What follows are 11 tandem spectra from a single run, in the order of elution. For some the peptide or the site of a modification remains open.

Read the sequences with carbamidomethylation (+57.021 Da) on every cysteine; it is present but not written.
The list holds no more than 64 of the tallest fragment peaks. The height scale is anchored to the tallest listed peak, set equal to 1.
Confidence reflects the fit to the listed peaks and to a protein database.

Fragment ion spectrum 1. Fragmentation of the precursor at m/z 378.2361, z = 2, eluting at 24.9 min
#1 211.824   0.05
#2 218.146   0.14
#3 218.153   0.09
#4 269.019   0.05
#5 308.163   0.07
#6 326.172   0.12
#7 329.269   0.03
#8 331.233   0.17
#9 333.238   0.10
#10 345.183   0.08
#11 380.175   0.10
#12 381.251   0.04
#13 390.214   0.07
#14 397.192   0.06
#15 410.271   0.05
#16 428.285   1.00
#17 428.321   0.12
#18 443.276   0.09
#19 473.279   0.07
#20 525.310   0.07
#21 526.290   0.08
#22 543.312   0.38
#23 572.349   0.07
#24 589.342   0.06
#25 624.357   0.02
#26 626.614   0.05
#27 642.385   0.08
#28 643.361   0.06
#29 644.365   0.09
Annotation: 331.233 (y3 +IAK); 428.285 (y4 +P); 543.312 (y5 +D); 642.385 (y6 +V); 526.290 (y5-NH3); 326.172 (int(DPI))
Best match: LVDPIAK, 99%
Formula: C35H62N8O10 | Calculated monoisotopic mass: 754.4589 Da | Error: -1.6 ppm | Order taken from the database: I5-K7

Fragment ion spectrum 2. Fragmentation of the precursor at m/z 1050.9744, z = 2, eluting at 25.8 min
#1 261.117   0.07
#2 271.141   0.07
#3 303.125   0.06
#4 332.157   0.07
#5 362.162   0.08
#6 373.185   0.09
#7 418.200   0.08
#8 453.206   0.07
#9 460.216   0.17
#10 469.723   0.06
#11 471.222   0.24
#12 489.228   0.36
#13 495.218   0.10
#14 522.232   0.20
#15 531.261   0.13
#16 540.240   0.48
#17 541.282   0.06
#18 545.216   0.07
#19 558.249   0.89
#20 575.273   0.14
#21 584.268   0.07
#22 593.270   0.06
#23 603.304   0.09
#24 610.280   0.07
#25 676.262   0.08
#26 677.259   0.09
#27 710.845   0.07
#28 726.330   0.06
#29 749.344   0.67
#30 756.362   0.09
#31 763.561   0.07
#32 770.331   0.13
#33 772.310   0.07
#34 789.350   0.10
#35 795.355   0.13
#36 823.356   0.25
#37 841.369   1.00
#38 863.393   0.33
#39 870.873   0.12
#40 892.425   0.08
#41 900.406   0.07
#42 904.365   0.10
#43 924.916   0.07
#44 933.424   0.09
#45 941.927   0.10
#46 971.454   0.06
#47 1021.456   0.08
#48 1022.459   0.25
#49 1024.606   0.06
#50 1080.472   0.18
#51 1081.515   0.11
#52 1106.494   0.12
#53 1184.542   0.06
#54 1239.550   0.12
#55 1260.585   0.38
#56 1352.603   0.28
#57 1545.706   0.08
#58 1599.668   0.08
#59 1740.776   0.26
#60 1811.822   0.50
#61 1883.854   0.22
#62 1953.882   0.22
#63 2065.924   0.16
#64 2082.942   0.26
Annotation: 418.200 (y5); 489.228 (y6 +A); 749.344 (y8 +PY); 863.393 (y9 +N); 1021.456 (y11 +SA); 1260.585 (y14 +PAA); 303.125 (b4); 471.222 (b6 +PA); 558.249 (b7 +S); 770.331 (b9 +PD); 841.369 (b10 +A); 1352.603 (b16); 1740.776 (b20); 1811.822 (b21 +A); 1953.882 (b23 +AA); 453.206 (b6-H2O); 540.240 (b7-H2O); 823.356 (b10-H2O); 271.141 (int(AGAA)); 332.157 (int(PYA)); 460.216 (int(PYAGA))
Best match: GSTGPASPDAPAASANPYAGAAAE, 99%
Formula: C88H133N25O35 | Calculated monoisotopic mass: 2099.9396 Da | Error: -2.5 ppm | Order taken from the database: G1-G4, P5-A6, P8-D9, P11-A13, S14-A15, P17-Y18

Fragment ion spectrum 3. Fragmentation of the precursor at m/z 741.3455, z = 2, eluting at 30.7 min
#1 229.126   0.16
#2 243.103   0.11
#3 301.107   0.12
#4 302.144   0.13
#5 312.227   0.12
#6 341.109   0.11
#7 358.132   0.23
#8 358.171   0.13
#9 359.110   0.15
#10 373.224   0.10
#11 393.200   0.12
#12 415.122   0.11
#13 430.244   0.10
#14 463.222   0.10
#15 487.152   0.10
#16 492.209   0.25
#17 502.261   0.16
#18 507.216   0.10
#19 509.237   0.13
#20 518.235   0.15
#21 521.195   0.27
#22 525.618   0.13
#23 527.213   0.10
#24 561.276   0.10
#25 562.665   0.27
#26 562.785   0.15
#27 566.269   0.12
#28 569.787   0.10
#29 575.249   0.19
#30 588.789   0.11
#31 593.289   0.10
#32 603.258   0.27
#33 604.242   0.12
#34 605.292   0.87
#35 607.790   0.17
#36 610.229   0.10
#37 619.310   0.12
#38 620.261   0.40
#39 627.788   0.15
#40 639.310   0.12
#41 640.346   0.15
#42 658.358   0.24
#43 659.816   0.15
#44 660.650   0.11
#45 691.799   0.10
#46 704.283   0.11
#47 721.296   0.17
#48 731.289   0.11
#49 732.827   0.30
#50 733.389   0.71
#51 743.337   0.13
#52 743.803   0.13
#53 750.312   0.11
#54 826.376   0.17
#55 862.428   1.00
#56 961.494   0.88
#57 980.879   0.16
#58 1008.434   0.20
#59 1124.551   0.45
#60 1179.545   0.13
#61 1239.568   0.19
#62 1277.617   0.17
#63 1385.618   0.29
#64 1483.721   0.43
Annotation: 605.292 (y6); 733.389 (y7 +K); 862.428 (y8 +E); 961.494 (y9 +V); 1124.551 (y10 +Y); 562.785 (y10++); 1239.568 (y11 +D); 358.132 (b4); 521.195 (b5 +Y); 620.261 (b6 +V); 561.276 (b10++); 1277.617 (b12 +GV); 639.310 (b12++); 341.109 (b4-NH3); 731.289 (b7-H2O); 732.827 (precursor-NH3++); 373.224 (int(KPF)); 430.244 (int(KPFG)); 492.209 (int(NDYV)); 502.261 (int(EKPF))
Best match: GANDYVEKPFGVGE, 99%
Formula: C66H96N16O23 | Calculated monoisotopic mass: 1480.6834 Da | Error: -4.7 ppm | Order taken from the database: G1-N3, P9-F10, G11-V12, G13-E14

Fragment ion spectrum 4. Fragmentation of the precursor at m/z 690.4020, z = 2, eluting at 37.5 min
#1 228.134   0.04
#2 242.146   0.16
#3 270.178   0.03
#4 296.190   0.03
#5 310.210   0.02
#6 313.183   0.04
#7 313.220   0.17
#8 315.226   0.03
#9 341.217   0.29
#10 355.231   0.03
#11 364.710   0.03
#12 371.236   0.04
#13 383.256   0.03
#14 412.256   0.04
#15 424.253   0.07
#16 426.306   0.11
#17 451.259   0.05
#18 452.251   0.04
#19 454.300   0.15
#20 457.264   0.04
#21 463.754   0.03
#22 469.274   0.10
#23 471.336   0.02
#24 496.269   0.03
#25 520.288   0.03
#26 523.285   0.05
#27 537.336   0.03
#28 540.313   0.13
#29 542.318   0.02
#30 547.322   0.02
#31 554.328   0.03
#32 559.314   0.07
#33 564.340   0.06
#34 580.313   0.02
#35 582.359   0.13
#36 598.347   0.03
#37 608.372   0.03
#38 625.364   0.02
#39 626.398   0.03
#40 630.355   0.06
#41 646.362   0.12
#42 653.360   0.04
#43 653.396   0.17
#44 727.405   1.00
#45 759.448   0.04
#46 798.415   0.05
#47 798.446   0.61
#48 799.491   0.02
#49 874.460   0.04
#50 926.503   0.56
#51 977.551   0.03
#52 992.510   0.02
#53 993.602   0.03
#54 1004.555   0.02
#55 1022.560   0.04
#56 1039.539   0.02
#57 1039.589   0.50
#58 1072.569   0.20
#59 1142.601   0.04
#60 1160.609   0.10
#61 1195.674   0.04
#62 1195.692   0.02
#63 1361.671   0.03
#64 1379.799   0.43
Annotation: 559.314 (y5); 630.355 (y6 +A); 727.405 (y7 +P); 798.446 (y8 +A); 926.503 (y9 +Q); 463.754 (y9++); 1039.589 (y10 +L); 1195.674 (y12 +GV); 598.347 (y12++); 242.146 (b3 +IAG); 341.217 (b4 +V); 454.300 (b5 +L); 582.359 (b6 +Q); 653.396 (b7 +A); 1022.560 (y10-NH3); 313.220 (a4); 426.306 (a5); 1379.799 (precursor); 228.134 (int(AGV)); 270.178 (int(GVL)); 313.183 (int(LQA)); 412.256 (int(VLQA))
Best match: IAGVLQAPAAQ[Deamidated]LAR, 95%
Formula: C61H106N18O18 | Calculated monoisotopic mass: 1378.7932 Da | Error: -2.8 ppm | Order taken from the database: I1-A2, A10-R14

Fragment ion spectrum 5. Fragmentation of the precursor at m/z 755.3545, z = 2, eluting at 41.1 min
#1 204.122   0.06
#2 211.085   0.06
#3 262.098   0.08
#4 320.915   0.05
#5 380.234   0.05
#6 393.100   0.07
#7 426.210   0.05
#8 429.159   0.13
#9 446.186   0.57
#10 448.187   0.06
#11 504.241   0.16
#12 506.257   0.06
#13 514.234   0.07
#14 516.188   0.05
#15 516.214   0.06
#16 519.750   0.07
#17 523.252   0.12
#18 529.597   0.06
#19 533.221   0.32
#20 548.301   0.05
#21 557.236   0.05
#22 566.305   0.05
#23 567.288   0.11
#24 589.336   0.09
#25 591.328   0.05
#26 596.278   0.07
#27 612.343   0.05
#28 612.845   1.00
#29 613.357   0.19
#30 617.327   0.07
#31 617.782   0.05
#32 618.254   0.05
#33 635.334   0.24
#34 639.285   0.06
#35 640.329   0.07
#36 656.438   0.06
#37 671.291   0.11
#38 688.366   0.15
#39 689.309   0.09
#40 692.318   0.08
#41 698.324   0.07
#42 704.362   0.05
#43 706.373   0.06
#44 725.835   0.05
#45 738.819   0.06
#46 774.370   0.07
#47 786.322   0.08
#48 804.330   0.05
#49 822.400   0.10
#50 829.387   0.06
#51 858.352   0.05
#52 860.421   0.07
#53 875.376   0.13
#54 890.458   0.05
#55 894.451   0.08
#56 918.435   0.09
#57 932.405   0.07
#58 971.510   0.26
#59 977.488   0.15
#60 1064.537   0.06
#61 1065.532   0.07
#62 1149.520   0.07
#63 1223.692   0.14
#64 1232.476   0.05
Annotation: 446.186 (y4); 533.221 (y5 +S); 689.309 (y7 +GV); 804.330 (y8 +D); 875.376 (y9 +A); 262.098 (b3 +SSS); 635.334 (b6 +FLL); 706.373 (b7 +A); 977.488 (b10 +DGV); 1064.537 (b11 +S); 429.159 (y4-NH3); 516.188 (y5-NH3); 671.291 (y7-H2O); 786.322 (y8-H2O); 858.352 (y9-NH3); 504.241 (b5-H2O); 617.327 (b6-H2O); 688.366 (b7-H2O); 860.421 (b9-H2O); 1065.532 (b11 M+1)
Best match: SSSFLLADGVSPSNE, 90%
Formula: C64H100N16O26 | Calculated monoisotopic mass: 1508.6995 Da | Error: -3.3 ppm | Order taken from the database: F4-L6, G9-V10, P12-E15

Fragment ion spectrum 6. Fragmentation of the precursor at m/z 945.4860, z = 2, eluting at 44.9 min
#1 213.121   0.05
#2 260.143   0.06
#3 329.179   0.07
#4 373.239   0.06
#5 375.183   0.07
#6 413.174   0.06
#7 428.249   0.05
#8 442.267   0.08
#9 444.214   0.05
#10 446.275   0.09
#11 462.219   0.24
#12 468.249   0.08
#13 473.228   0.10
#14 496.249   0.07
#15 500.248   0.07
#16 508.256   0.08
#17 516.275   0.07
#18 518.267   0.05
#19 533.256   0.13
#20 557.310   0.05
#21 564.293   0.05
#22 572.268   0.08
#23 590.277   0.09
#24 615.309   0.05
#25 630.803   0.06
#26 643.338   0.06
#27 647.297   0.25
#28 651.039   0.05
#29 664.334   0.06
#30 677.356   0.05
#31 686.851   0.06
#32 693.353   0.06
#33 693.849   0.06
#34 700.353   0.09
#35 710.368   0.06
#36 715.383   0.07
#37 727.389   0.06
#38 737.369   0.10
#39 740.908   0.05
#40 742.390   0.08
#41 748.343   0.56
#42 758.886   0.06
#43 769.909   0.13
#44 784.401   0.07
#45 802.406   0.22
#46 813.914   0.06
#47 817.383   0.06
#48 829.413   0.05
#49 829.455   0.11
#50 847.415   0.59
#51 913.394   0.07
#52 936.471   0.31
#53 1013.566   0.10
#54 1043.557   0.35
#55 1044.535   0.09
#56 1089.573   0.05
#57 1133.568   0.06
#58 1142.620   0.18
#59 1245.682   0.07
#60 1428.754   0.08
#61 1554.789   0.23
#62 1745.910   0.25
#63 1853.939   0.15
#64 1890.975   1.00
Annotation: 375.183 (y4); 462.219 (y5 +S); 533.256 (y6 +A); 590.277 (y7 +G); 647.297 (y8 +G); 748.343 (y9 +T); 847.415 (y10 +V); 260.143 (b2 +MK); 802.406 (b7); 1043.557 (b10 +AAV); 1142.620 (b11 +V); 1428.754 (b15); 444.214 (y5-H2O); 572.268 (y7-H2O); 829.413 (y10-H2O); 784.401 (b7-H2O); 1554.789 (b17-H2O); 936.471 (precursor-H2O++); 329.179 (int(ASGL))
Best match: MKLDNTVAAVVTGGASGLGE, 90%
Formula: C79H136N22O29S | Calculated monoisotopic mass: 1888.9564 Da | Error: +0.5 ppm | Order taken from the database: M1-K2, L3-V7, A8-V10, G17-E20

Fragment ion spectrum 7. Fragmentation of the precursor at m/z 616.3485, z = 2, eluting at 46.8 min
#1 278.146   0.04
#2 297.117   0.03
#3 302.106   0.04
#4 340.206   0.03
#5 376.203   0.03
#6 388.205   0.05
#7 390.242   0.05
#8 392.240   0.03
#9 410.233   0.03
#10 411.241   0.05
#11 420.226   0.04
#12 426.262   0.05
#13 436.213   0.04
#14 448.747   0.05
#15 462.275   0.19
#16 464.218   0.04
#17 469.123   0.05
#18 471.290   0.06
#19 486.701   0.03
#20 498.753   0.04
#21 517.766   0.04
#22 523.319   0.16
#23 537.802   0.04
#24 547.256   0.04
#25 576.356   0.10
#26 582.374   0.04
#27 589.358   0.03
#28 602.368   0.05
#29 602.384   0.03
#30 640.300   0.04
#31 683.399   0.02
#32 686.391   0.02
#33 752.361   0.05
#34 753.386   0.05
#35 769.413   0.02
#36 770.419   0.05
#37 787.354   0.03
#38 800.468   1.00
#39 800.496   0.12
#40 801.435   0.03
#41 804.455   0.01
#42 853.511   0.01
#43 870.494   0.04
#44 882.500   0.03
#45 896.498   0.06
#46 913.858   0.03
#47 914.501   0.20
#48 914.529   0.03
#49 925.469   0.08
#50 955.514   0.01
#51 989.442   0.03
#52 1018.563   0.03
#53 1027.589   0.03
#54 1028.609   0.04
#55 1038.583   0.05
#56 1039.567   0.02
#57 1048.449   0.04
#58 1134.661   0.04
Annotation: 462.275 (y4); 800.468 (y7 +PQI); 914.501 (y8 +N); 1027.589 (y9 +L); 770.419 (b7); 686.391 (y6-NH3); 640.300 (b6-NH3); 753.386 (b7-NH3); 523.319 (int(PQIAL))
Best match: GFLNPQIALMK, 75%; or other, 25%

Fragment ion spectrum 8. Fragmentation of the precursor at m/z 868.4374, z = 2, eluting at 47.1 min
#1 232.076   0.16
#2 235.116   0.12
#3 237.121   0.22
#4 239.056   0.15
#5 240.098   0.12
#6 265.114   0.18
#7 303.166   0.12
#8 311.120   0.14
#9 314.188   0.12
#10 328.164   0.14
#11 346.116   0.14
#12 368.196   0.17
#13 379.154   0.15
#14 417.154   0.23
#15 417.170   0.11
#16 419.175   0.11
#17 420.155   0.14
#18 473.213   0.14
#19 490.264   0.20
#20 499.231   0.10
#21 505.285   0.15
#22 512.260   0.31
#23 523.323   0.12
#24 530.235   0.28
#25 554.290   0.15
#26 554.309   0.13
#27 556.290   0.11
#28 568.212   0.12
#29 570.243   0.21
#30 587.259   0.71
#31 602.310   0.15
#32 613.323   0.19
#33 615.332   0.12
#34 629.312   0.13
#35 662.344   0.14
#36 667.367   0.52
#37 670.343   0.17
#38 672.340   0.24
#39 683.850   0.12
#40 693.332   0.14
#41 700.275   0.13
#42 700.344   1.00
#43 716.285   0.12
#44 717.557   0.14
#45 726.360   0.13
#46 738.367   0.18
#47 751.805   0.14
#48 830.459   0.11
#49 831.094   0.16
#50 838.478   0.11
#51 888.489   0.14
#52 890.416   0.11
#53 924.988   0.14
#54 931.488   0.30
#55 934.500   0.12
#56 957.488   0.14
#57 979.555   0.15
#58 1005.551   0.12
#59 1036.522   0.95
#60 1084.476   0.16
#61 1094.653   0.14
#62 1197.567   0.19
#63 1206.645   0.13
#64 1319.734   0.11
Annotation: 1036.522 (y10); 1206.645 (y12 +GI); 1319.734 (y13 +L); 346.116 (b3 +NCA); 417.154 (b4 +A); 530.235 (b5 +L); 587.259 (b6 +G); 700.344 (b7 +I); 693.332 (y6-NH3); 570.243 (b6-NH3); 554.290 (int(PAGTNI))
Best match: NCAALGIPAGTNIIYTS, 65%; or other, 35%

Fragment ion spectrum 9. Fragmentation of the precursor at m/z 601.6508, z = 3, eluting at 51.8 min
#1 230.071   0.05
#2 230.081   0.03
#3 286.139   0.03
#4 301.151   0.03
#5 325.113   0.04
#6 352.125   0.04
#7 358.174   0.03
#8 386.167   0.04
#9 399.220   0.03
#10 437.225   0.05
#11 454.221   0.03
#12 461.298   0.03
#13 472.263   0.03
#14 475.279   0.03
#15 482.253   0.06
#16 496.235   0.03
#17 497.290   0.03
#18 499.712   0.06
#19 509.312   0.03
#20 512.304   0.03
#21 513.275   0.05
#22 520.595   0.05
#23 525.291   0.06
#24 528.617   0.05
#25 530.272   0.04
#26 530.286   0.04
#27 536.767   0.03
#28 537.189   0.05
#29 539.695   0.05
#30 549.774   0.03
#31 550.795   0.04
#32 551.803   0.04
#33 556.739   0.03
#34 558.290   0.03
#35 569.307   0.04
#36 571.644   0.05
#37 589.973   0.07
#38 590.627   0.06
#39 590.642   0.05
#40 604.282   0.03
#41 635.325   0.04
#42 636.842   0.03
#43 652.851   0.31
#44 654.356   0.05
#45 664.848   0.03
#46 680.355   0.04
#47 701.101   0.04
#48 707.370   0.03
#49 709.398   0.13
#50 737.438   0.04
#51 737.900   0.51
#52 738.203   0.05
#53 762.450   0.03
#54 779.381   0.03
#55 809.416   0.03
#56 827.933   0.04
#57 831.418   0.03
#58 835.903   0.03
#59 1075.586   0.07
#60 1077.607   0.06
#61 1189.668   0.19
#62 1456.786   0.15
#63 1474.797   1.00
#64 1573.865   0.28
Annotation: 497.290 (y4); 482.253 (y8++); 1189.668 (y10 +LL); 652.851 (y11++ +D); 709.398 (y12++ +L); 1474.797 (y13 +G); 737.900 (y13++); 1573.865 (y14 +V); 525.291 (y14+++); 230.081 (b2 +N[Deamidated]N); 386.167 (b4 +VG); 779.381 (b14++); 530.286 (y9-NH3++); 1456.786 (y13-H2O); 301.151 (a3); 358.174 (a4); 286.139 (int(GLD)); 399.220 (int(GLDL))
Best match: N[Deamidated]NVGLDLLDHLTHNVK, 55%; or NN[Deamidated]VGLDLLDHLTHNVK, 40%

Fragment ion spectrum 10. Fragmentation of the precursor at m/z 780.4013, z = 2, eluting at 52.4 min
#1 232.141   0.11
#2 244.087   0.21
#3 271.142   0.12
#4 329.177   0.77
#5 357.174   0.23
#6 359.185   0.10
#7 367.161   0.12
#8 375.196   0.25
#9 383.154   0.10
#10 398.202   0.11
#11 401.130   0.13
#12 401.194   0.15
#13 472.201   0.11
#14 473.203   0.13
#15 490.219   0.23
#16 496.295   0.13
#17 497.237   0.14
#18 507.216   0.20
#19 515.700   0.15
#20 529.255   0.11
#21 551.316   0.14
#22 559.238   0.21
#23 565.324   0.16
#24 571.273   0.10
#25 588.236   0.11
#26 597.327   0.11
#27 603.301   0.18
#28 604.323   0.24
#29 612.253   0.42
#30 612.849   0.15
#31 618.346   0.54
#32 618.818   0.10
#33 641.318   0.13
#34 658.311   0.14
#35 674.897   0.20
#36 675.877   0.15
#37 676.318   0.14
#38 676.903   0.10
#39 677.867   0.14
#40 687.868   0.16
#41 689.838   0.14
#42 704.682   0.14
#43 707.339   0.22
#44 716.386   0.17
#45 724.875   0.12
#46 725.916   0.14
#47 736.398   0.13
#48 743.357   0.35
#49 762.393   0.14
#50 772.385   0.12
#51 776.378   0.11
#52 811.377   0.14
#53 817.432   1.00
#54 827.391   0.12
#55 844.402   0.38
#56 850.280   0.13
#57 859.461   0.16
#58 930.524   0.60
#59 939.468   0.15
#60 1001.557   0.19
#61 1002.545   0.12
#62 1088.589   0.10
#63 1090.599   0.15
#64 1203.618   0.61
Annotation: 375.196 (y3 +AQ[Deamidated]R); 490.219 (y4 +D); 603.301 (y5 +L); 716.386 (y6 +L); 817.432 (y7 +T); 930.524 (y8 +L); 1001.557 (y9 +A); 1088.589 (y10 +S); 1203.618 (y11 +D); 244.087 (b3 +DAG); 357.174 (b4 +L); 472.201 (b5 +D); 559.238 (b6 +S); 743.357 (b8 +AL); 844.402 (b9 +T); 473.203 (y4-NH3); 612.253 (b7-H2O); 939.468 (b10-H2O); 329.177 (a4)
Best match: DAGLDSALTLLDAQ[Deamidated]R, 95%
Formula: C65H110N18O26 | Calculated monoisotopic mass: 1558.7839 Da | Error: +2.7 ppm | Order taken from the database: D1-G3, A13-R15

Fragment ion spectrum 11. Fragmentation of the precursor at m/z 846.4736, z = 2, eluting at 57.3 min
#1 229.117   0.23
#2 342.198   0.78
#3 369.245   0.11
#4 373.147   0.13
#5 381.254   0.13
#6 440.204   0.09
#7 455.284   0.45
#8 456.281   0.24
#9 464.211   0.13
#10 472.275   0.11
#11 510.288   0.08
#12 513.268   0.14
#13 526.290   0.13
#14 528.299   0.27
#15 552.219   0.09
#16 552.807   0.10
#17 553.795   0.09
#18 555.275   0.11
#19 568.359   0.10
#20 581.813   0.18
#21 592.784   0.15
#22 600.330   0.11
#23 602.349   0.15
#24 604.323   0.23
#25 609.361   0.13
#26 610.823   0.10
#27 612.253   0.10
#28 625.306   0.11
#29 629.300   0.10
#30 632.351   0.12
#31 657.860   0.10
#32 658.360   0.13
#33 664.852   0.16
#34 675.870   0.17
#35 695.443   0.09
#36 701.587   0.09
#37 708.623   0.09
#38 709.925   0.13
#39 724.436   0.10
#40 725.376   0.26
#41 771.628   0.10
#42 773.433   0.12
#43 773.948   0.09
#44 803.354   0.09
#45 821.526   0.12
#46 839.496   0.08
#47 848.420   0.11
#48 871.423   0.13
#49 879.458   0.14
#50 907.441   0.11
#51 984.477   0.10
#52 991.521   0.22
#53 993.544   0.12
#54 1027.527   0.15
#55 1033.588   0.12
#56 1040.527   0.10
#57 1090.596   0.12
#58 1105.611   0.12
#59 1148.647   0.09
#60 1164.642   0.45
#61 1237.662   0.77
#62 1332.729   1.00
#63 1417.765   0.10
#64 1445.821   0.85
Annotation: 528.299 (y5); 871.423 (y8 +PDM); 1027.527 (y9 +R); 1237.662 (y11 +PL); 675.870 (y12++ +L); 229.117 (b2 +DL); 342.198 (b3 +I); 455.284 (b4 +L); 821.526 (b7 +PLR); 1033.588 (b9 +PD); 1164.642 (b10 +M); 1332.729 (b12 +PA); 1445.821 (b13 +L); 510.288 (y5-H2O); 610.823 (y11-NH3++); 657.860 (b12-H2O++); 658.360 (b12-NH3++)
Best match: DLILPLRPDMPALVE, 99%
Formula: C77H130N18O22S | Calculated monoisotopic mass: 1690.9328 Da | Error: -0.1 ppm | Order taken from the database: D1-L2, P5-L6, P8-D9, P11-A12, V14-E15

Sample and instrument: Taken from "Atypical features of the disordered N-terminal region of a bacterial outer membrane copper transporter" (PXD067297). Derived from Caulobacter vibrioides NA1000. The sample: strain: NA1000; medium: PYE. Cleaved with trypsin. Instrument: timsTOF Pro.